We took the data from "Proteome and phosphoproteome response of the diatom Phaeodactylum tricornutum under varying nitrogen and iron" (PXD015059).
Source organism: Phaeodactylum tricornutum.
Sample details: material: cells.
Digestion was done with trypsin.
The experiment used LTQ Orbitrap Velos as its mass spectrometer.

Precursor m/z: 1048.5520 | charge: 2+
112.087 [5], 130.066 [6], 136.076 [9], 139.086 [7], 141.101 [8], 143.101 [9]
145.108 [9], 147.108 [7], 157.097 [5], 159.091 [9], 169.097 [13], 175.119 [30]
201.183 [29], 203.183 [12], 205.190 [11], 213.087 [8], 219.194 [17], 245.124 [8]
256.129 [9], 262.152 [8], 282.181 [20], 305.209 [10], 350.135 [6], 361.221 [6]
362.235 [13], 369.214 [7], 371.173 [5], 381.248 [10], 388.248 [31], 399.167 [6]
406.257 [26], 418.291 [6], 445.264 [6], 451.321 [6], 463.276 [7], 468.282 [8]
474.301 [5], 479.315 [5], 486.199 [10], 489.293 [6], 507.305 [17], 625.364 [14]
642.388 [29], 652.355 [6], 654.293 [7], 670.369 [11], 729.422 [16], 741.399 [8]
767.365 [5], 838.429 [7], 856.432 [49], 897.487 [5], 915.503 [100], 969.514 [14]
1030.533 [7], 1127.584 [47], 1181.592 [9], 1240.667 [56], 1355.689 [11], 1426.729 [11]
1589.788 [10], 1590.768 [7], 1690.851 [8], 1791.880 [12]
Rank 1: (itraq8)-TTYADLPDWSPALVSR
Reliability: 99%
Mods: an iTRAQ 8-plex tag on the N-terminus | Elemental formula: C88[13C]7H146N23[15N]O29 | Calculated mass: 2095.0893 Da | Matched intensity: 76% | Backbone bonds with an ion: 14 of 15 | Protein: Small ribosomal subunit protein mS29 (PTTT1_LOCUS7219, A0A8J9WZL6) | Position in protein: 86-101 | Protein's organism: Phaeodactylum tricornutum | Order taken from the database: P11-A12
Matched peaks:
175.12 y1+
262.15 y2+
361.22 y3+
474.30 y4+
642.39 y6+
729.42 y7+
915.50 y8+
1030.53 y9+
1127.58 y10+
1240.67 y11+
1355.69 y12+
1426.73 y13+
1589.79 y14+
1690.85 y15+
406.26 b1+
507.31 b2+
670.37 b3+
741.40 b4+
856.43 b5+
969.51 b6+
1181.59 b8+
245.12 y2-NH3+
625.36 y6-NH3+
897.49 y8-H2O+
489.29 b2-H2O+
652.36 b3-H2O+
838.43 b5-H2O+
479.32 a2+
141.10 int. PA-CO
169.10 int. PA
213.09 int. PD
256.13 int. SPA
282.18 int. PAL
350.14 int. YAD
369.21 int. SPAL
371.17 int. WSP
381.25 int. PALV
399.17 int. PDW
468.28 int. PALVS
486.20 int. PDWS
112.09 Imm-R-NH3
136.08 Imm-Y
159.09 Imm-W
305.21 intact tag